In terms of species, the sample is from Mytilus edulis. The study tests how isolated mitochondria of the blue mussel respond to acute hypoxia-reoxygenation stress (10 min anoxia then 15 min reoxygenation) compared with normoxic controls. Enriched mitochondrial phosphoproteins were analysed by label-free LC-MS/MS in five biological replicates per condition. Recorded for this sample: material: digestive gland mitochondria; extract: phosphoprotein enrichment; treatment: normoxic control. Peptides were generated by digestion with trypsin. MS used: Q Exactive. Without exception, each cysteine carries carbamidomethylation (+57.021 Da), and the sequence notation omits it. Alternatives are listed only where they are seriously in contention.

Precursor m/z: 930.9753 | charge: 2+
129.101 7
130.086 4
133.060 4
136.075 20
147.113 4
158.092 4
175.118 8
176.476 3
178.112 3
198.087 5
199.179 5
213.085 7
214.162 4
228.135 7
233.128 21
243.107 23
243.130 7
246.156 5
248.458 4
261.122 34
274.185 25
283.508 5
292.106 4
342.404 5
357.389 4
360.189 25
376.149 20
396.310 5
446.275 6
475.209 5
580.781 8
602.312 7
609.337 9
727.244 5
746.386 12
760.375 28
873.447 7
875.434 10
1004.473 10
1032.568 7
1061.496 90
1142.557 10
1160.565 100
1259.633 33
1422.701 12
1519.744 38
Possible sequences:
* ILDPYVVGEEHYTVAR (0.99)
Calculated monoisotopic mass: 1859.9418 Da
Mass error: -3.1 ppm
Neutral mass: 1859.936 Da
Fragment annotation:
Imm-Y	136.075
y1-NH3	158.092
y1	175.118
a2	199.179
int(DP)	213.085
int(PY-CO)	233.128
y2	246.156
int(PY)	261.122
int(PYV)	360.189
int(DPY)	376.149
y4	446.275
y10++	580.781
b5	602.312
y5	609.337
y6	746.386
y13++	760.375
y7	875.434
y8	1004.473
y9	1061.496
y10-H2O	1142.557
y10	1160.565
y11	1259.633
y12	1422.701
y13	1519.744